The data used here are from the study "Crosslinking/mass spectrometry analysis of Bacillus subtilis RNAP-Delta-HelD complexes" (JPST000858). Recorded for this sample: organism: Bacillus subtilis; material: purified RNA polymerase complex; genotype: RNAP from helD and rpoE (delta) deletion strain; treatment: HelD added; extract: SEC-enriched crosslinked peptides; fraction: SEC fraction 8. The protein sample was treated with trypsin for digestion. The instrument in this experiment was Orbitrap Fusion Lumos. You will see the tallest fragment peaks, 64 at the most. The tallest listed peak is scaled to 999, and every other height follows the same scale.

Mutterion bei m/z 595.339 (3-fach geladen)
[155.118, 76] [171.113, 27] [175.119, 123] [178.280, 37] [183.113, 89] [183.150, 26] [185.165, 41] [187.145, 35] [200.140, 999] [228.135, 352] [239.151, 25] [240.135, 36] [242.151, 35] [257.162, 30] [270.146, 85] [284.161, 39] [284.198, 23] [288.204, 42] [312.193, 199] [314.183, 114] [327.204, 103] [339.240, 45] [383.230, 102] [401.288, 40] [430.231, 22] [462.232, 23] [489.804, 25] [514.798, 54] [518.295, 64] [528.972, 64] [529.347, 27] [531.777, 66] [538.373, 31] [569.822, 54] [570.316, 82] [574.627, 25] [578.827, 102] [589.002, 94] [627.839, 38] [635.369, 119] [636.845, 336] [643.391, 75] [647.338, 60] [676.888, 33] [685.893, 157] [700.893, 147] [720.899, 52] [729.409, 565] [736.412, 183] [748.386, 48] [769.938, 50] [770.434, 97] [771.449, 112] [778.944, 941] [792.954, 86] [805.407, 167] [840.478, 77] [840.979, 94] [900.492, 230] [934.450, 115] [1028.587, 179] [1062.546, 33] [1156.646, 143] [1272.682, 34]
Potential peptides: {"NIVSTIQKEQNQIIR": "secure"}
Modified residues: none
Formula: C76H134N24O25
Theoretical neutral mass: 1782.9952 Da
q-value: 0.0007
Precursor neutral mass: 1782.995 Da
Stretches of unproven order: N1-I2
Peaks accounted for: y1+ +R 175.119, y2+ +I 288.204, y3+ +I 401.288, y4+ +Q 529.347, y5+ +N 643.391, y6+ +Q 771.449, y7+ +E 900.492, y8+ +K 1028.587, y8++ 514.798, y9+ +Q 1156.646, y9++ 578.827, y10++ +I 635.369, y11++ +T 685.893, y12++ +S 729.409, y13++ +V 778.944, b2+ +NI 228.135, b3+ +V 327.204, y9-H2O++ 569.822, y9-NH3++ 570.316, y11-H2O++ 676.888, y12-NH3++ 720.899, y13-H2O++ 769.938, y13-NH3++ 770.434, a2+ 200.140, internal IQ 242.151, internal QK 257.162, internal STIQ 430.231